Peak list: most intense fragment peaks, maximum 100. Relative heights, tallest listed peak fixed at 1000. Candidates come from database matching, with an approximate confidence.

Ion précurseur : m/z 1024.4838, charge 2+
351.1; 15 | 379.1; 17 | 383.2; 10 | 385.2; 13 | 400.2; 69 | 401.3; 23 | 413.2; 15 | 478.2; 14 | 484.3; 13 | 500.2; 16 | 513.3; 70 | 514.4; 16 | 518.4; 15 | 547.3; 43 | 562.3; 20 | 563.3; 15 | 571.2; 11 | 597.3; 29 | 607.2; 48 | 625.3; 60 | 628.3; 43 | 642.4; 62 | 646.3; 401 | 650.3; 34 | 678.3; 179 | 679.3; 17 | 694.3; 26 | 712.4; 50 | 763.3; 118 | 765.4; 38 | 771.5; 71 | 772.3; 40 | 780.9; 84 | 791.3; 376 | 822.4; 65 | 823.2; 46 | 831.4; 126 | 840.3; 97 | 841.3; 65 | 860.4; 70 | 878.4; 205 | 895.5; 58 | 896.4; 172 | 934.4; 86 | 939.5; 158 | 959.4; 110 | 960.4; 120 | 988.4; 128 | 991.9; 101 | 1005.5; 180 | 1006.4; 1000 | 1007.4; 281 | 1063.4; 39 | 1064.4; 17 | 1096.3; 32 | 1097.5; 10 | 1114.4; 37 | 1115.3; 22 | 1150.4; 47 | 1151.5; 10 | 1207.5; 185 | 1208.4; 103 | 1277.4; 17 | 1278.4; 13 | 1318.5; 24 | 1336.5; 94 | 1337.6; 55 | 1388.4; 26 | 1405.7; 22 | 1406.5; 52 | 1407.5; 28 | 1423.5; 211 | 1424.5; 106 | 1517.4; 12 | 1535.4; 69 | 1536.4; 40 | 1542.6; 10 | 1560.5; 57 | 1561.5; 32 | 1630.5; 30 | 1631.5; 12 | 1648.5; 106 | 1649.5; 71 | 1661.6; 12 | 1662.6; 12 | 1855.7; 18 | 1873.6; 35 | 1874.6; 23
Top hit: VASETHSEGSEYEELPKR
Match probability: 0.99
Modifications: none
Elemental formula: C86H134N24O34
Monoisotopic mass: 2046.9494 Da
Share of listed intensity explained: 37%
Bond coverage: 15 of 17
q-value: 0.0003
Measured neutral mass: 2046.953 Da
Order not shown by the fragments: V1-A2, P16-K17
Fragment ions: 1423.5 is y12, 1207.5 is y10, 896.4 is y15^2, 939.5 is y16^2, 831.4 is y14^2, 1424.5 is y12 M+1, 1648.5 is b15, 1208.4 is y10 M+1, 1336.5 is y11, 934.4 is y7, 780.9 is y13^2, 1649.5 is b15 M+1, 513.3 is y4, 1535.4 is b14, 400.2 is y3, 642.4 is y5, 1560.5 is y13, 1337.6 is y11 M+1, 607.2 is b6-18, 1150.4 is y9, 1536.4 is b14 M+1, 1063.4 is y8, 1114.4 is b11, 1873.6 is b17, 1561.5 is y13 M+1, 1096.3 is b11-18, 1630.5 is b15-18, 597.3 is a6, 1388.4 is b13-18, 694.3 is b7-18, 1318.5 is y11-18, 1874.6 is b17 M+1, 401.3 is y3 M+1, 1405.7 is y12-18, 1115.3 is b11 M+1, 1855.7 is b17-18, 1277.4 is b12, 1064.4 is y8 M+1, 514.4 is y4 M+1, 1278.4 is b12 M+1, 1097.5 is b11-18 M+1, 1151.5 is y9 M+1

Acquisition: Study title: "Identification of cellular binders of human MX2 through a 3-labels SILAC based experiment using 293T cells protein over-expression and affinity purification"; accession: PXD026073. The sample is from Homo sapiens. Recorded for this sample: strain: 293T; material: cell lysate; extract: streptavidin affinity purification. Peptides were generated by digestion with trypsin. Run on LTQ Orbitrap Velos. Expect fragment mass errors of up to 0.5 m/z.